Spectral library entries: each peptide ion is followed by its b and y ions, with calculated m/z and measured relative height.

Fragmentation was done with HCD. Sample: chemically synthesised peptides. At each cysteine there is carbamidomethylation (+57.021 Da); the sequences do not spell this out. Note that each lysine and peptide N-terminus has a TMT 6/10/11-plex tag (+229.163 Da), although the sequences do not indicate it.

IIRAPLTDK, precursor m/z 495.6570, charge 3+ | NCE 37
306.723 65 b3++
342.242 10 b4++
343.254 33 b1
376.276 90 y1
390.768 6 b5++
401.747 10 y5++
437.266 3 y6++
447.310 6 b6++
456.338 24 b2
491.303 51 y2
497.834 8 b7++
515.316 3 y7++
555.348 71 b8++
571.858 22 y8++
592.350 100 y3
612.439 8 b3
705.434 29 y4
802.487 40 y5
873.524 13 y6
893.613 3 b6
1109.688 5 b8

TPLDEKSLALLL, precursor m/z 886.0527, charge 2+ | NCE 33
245.186 2 y2
331.218 46 b1
541.355 3 b3
571.845 5 b6++
615.361 8 b7++
656.382 23 b4
671.903 24 b8++
707.421 69 b9++
720.947 3 y11++
763.963 100 b10++
785.424 3 b5
820.505 77 b11++
1115.724 8 y8
1230.751 1 y9
1440.887 11 y11

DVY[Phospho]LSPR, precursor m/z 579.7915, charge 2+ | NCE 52
175.119 59 y1
272.172 48 y2
345.197 100 b1
359.204 10 y3
444.266 60 b2
472.288 4 y4
687.295 20 b3
715.317 1 y5
800.379 1 b4
814.386 4 y6

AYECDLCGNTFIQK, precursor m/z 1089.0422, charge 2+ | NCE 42
301.207 100 b1
376.276 60 y1
464.271 46 b2
504.334 40 y2
593.313 40 b3
617.418 17 y3
753.344 10 b4
764.487 8 y4
865.534 6 y5
868.371 89 b5
979.577 2 y6
981.455 17 b6
1036.599 3 y7
1141.486 6 b7
1196.630 2 y8
1198.507 3 b8
1312.550 7 b9
1413.598 2 b10

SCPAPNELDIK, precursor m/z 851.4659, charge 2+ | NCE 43
317.202 74 b1
376.276 79 y1
477.233 95 b2
489.360 100 y2
529.308 1 y7++
574.286 18 b3
604.387 23 y3
645.323 42 b4
717.471 11 y4
846.513 5 y5
856.418 7 b6
960.556 4 y6
985.461 8 b7
1057.609 18 y7
1098.545 2 b8
1128.646 2 y8
1213.572 11 b9
1225.699 4 y9

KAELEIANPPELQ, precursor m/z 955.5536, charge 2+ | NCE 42
147.076 58 y1
260.160 56 y2
389.203 2 y3
486.256 44 y4
571.863 60 b6++
583.309 100 y5
587.428 69 b1
607.381 37 b7++
658.465 23 b2
664.403 21 b8++
787.508 60 b3
900.592 31 b4
1029.635 79 b5
1142.719 19 b6
1213.756 12 b7
1327.799 13 b8

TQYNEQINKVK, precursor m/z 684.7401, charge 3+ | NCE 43
331.218 69 b1
376.276 100 y1
416.805 7 y3++
459.276 72 b2
473.826 9 y4++
475.344 42 y2
530.368 6 y5++
622.340 26 b3
658.919 4 y7++
715.940 3 y8++
736.383 26 b4
797.472 4 y9++
832.602 7 y3
838.972 2 b10++
861.501 3 y10++
865.425 28 b5
946.645 11 y4
993.484 25 b6
1059.729 5 y5
1106.568 8 b7
1187.788 2 y6
1220.611 7 b8
1316.830 1 y7

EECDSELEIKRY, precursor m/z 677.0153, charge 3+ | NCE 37
182.081 8 y1
338.182 5 y2
359.213 29 b1
404.766 22 y4++
469.287 3 y5++
488.255 26 b2
525.829 37 y6++
590.350 4 y7++
633.866 87 y8++
648.286 13 b3
695.440 8 y3
763.313 100 b4
771.395 18 y10++
808.524 11 y4
835.917 26 y11++
846.432 17 b10++
850.345 30 b5
979.388 72 b6
1050.651 10 y6
1092.472 19 b7
1221.514 30 b8
1266.725 7 y8
1334.598 6 b9
1381.752 5 y9
1541.783 4 y10

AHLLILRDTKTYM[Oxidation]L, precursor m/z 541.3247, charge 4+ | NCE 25
132.102 16 y1
219.637 13 b2++
276.179 47 b3++
279.137 29 y2
332.721 44 b4++
389.263 11 b5++
438.266 78 b2
442.201 4 y3
540.684 36 b10+++
551.350 29 b3
574.366 38 b11+++
575.678 2 y12+++
628.721 100 b12+++
636.845 7 y8++
664.434 4 b4
677.732 76 b13+++
693.387 31 y9++
749.929 82 y10++
806.471 49 y11++
863.013 4 y12++

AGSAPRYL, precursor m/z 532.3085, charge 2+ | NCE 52
132.102 4 y1
295.165 9 y2
301.207 18 b1
358.229 26 b2
385.230 3 b6++
445.261 100 b3
451.266 1 y3
516.298 52 b4
548.319 8 y4
613.351 3 b5
619.356 3 y5
706.388 2 y6
763.410 4 y7

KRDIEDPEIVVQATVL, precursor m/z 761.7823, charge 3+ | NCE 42
132.102 2 y1
231.170 3 y2
372.268 1 b2++
429.782 10 b3++
486.324 1 b4++
550.845 6 b5++
608.359 100 b6++
656.885 3 b7++
721.406 62 b8++
777.948 23 b9++
827.482 10 b10++
877.017 2 b11++
1215.710 5 b6
1441.805 1 b8

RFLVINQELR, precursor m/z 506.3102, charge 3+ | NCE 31
175.119 35 y1
193.639 9 b1++
267.173 5 b2++
288.203 93 y2
323.716 9 b3++
330.177 2 y5++
373.250 19 b4++
386.271 2 b1
386.719 2 y6++
417.246 6 y3
429.792 15 b5++
486.813 19 b6++
545.304 10 y4
550.843 29 b7++
615.364 100 b8++
646.424 2 b3
659.347 29 y5
671.906 12 b9++
745.492 6 b4
772.431 17 y6
858.576 2 b5
871.500 4 y7
972.619 3 b6
984.584 2 y8
1131.652 2 y9
1229.720 2 b8